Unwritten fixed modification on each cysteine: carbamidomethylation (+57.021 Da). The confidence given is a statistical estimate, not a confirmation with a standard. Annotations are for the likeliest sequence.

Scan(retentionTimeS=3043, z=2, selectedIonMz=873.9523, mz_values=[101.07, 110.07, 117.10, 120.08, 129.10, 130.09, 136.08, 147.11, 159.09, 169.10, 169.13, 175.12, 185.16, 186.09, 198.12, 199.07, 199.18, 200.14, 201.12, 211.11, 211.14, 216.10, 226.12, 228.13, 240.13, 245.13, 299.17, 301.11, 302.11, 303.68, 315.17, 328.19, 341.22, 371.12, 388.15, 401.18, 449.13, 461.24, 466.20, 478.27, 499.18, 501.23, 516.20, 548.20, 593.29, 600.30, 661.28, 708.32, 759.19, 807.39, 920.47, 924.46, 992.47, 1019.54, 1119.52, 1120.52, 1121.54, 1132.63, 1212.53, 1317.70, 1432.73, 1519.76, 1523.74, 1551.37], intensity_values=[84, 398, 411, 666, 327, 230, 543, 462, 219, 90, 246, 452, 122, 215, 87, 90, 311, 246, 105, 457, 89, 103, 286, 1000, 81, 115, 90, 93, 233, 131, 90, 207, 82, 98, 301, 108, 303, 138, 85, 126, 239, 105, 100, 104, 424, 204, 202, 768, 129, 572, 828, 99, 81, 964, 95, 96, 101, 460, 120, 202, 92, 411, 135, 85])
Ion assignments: 147.11 y1 | 478.27 y3 | 593.29 y4 | 708.32 y5 | 807.39 y6 | 920.47 y7 | 1019.54 y8 | 1132.63 y9 | 1317.70 y11 | 1432.73 y12 | 1519.76 y13 | 228.13 b2 | 315.17 b3 | 129.10 y1-H2O | 130.09 y1-NH3 | 461.24 y3-NH3 | 211.11 b2-NH3 | 200.14 a2 | 186.09 int GQ | 216.10 int QS | 299.17 int GQI | 301.11 int DGQ | 328.19 int LVD | 341.22 int QIV | 388.15 int QSDG | 449.13 int DDW(diox) | 548.20 int VDDW(diox) | 101.07 imm Q | 159.09 imm W
Ranking:
- VQSDGQIVLVDDW(diox)IK (prob. 0.90)
Molecular formula: C77H123N19O27
Mass error: +3.7 ppm
Bonds covered: 11 of 14
Source protein: ATP-dependent RNA helicase A (DHX9, Q08211)
Measured neutral mass: 1745.890 Da
Order taken from the database: V1-Q2, G5-Q6, W13-I14

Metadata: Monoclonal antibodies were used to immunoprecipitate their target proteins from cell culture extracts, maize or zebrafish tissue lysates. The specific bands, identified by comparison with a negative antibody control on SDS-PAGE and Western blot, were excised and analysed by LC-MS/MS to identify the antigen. Experimental condition: material: SDS-PAGE gel band of immunoprecipitate; treatment: immunoprecipitation with monoclonal antibody; extract: antibody pull-down, in-gel digest. The sample was digested using trypsin. Frag. method: HCD.